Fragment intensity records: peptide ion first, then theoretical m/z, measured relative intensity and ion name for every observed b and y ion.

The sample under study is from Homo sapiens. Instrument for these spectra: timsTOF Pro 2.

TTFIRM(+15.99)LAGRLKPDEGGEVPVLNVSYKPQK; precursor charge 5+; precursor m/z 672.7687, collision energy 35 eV
1) 588.343: 100 "y10++"
2) 750.414: 95 "y6"
3) 619.356: 89 "b5"
4) 582.321: 75 "b10++"
5) 1044.549: 75 "b19++"
6) 425.245: 70 "y7++"
7) 372.224: 66 "y3"
8) 1093.075: 62 "b20++"
9) 1142.609: 58 "b21++"
10) 849.483: 58 "y7"
11) 1076.610: 55 "y9"
12) 963.526: 53 "y8"
13) 1272.731: 50 "y11"
14) 879.476: 49 "b7"
15) 663.382: 43 "y5"
16) 995.015: 43 "b18++"
17) 500.319: 36 "y4"
18) 873.472: 35 "b15++"
19) 1177.147: 6 "y21++"

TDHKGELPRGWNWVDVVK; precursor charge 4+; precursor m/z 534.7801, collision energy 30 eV
1) 696.344: 100 "b12++"
2) 246.181: 49 "y2"
3) 334.654: 45 "b6++"
4) 827.939: 44 "y14++"
5) 345.250: 39 "y3"
6) 789.384: 38 "b13++"
7) 896.432: 38 "b15++"
8) 391.196: 37 "b7++"
9) 460.277: 35 "y4"
10) 678.365: 34 "y11++"
11) 734.907: 28 "y12++"
12) 354.141: 28 "b3"
13) 482.236: 27 "b4"
14) 745.424: 25 "y6"
15) 668.300: 24 "b6"
16) 559.345: 23 "y5"
17) 878.437: 19 "b8"
18) 781.384: 18 "b7"

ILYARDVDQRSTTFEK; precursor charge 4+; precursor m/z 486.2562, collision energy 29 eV
1) 498.759: 100 "y8++"
2) 625.319: 52 "y5"
3) 276.155: 46 "y2"
4) 390.239: 45 "b3"
5) 712.351: 41 "y6"
6) 605.807: 38 "y10++"
7) 524.271: 34 "y4"
8) 423.224: 30 "y3"
9) 996.511: 23 "y8"
10) 663.320: 8 "y11++"

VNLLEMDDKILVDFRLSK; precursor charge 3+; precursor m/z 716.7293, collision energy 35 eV
1) 854.951: 100 "y14++"
2) 765.425: 67 "y6"
3) 327.203: 61 "b3"
4) 724.909: 50 "y12++"
5) 968.035: 46 "y16++"
6) 1025.056: 45 "y17++"
7) 609.882: 43 "y10++"
8) 864.494: 43 "y7"
9) 503.330: 42 "y4"
10) 1090.662: 41 "y9"
11) 790.429: 39 "y13++"
12) 977.578: 36 "y8"
13) 749.895: 34 "b13++"
14) 650.398: 32 "y5"
15) 440.287: 31 "b4"
16) 911.493: 25 "y15++"
17) 1218.757: 17 "y10"
18) 930.424: 11 "b8"

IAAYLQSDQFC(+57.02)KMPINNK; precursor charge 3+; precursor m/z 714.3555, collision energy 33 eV
1) 978.969: 100 "y16++"
2) 532.313: 83 "b5"
3) 805.377: 82 "y13++"
4) 419.229: 75 "b4"
5) 943.450: 72 "y15++"
6) 741.347: 57 "y12++"
7) 1014.487: 57 "y17++"
8) 716.376: 56 "y6"
9) 256.166: 49 "b3"
10) 862.430: 48 "b8"
11) 861.919: 47 "y14++"
12) 261.156: 45 "y2"
13) 585.336: 36 "y5"
14) 1151.570: 24 "y9"
15) 990.489: 18 "b9"